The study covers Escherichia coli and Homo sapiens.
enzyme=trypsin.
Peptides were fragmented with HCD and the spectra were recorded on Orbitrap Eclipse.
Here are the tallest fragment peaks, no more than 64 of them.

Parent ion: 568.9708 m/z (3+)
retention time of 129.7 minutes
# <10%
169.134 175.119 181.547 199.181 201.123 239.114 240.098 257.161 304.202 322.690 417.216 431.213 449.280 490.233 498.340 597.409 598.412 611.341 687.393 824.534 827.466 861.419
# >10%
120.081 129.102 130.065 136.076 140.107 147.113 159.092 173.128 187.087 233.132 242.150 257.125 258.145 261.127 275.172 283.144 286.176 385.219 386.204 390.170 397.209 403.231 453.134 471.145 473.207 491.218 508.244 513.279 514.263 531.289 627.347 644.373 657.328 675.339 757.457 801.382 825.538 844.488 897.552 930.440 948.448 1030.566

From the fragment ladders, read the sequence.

The 3+ precursor ion, m/z 568.9708, has neutral mass 1703.891 Da.

y ions: C-terminus first, starting mass water plus a proton (19.018):
y1 147.113: +128.095 = K
y2 275.172: +128.059 = Q
y3 403.231: +128.059 = Q
y4 531.289: +128.058 = Q
y5 644.373: +113.084 = L/I
y6 757.457: +113.084 = L/I
y7 844.488: +87.031 = S
y8 1030.566: +186.078 = W
Interval from the last y ion to the full peptide (MH+): 674.33 = an unresolved gap

b series, reading in from the N-terminus, initial value a proton (1.007):
b2 261.127: +260.120 = perhaps L/I + M(+15.99), or P + Y (order unknown)
b3 390.170: +129.043 = E
b4 491.218: +101.048 = T
b? 675.339: +184.121 = perhaps A + L/I (order unknown)
b? 861.419: +186.080 = W
b? 948.448: +87.029 = S

These steps get as far as {260.120}ET{184.121}WSLLQQQK, leaving the gaps open. Any L could be I.

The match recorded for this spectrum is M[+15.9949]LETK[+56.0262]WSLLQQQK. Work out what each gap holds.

260.120 = M[+15.9949]L (calculated 260.119)
184.121 = K[+56.0262] (calculated 184.121)
Calculated mass 1703.892 Da; observed 1703.891 Da.

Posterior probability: 90%
Identified fragments: y5 (644.373), Imm-W (159.092), y7 (844.488), y6 (757.457), y4 (531.289), y4-NH3 (514.263), b5 (675.339), b2 (261.127), a2 (233.132), b3 (390.170), b5-H2O (657.328), y3-H2O (385.219), y3-NH3 (386.204), y4-H2O (513.279), y3 (403.231), y1-H2O (129.102), y8 (1030.566), internal SL-CO (173.128), y2 (275.172), b7-H2O (930.440), internal QQ (257.125), b4 (491.218), y2-NH3 (258.145), y1 (147.113), internal LQ (242.150), b7 (948.448), b4-H2O (473.207), y5-NH3 (627.347), internal TK[+56.0262] (286.176), internal SL (201.123), b6 (861.419), y5²⁺ (322.690), b6²⁺ (431.213), y7-NH3 (827.466), b5-CH4SO (611.341), y2-H2O (257.161)